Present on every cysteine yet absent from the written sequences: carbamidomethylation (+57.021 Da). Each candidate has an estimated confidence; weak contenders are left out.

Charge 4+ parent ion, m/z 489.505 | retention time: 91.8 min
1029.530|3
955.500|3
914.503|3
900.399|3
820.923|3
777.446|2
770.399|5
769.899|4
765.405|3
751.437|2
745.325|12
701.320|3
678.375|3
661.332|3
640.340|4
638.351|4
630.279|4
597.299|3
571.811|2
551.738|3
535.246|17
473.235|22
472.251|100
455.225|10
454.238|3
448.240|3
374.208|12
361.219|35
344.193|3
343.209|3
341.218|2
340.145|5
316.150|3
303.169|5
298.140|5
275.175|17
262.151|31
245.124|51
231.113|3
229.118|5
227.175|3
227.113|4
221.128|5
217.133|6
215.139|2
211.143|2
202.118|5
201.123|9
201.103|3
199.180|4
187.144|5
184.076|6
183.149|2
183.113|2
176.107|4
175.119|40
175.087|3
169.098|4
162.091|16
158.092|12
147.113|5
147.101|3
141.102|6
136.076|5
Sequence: APFTSATHLDHVRPMFK, 90%
Formula: C89H135N25O23S | Monoisotopic mass: 1953.9883 Da | Backbone bonds with an ion: 9 of 16 | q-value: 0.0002 | Source protein: Brefeldin A-inhibited guanine nucleotide-exchange protein 2 (Arfgef2, A2A5R2) | Protein's organism: Mus musculus | Precursor neutral mass: 1953.991 Da | Residues whose order the peaks leave open: A1-P2, F3-T4, S5-T7, R13-F16
Matched peaks:
- 141.102: a2
- 147.113: y1
- 169.098: b2
- 571.811: y9^2+
- 640.340: y10^2+
- 678.375: y5
- 769.899: y13^2+
- 770.399: y13^2+ iso1
- 777.446: y6
- 914.503: y7
- 1029.530: y8

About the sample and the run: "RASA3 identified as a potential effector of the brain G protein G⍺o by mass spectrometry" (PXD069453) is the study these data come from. The sample was taken from Mus musculus. Proteolysis was carried out with trypsin. Instrument: Q Exactive Plus, HCD.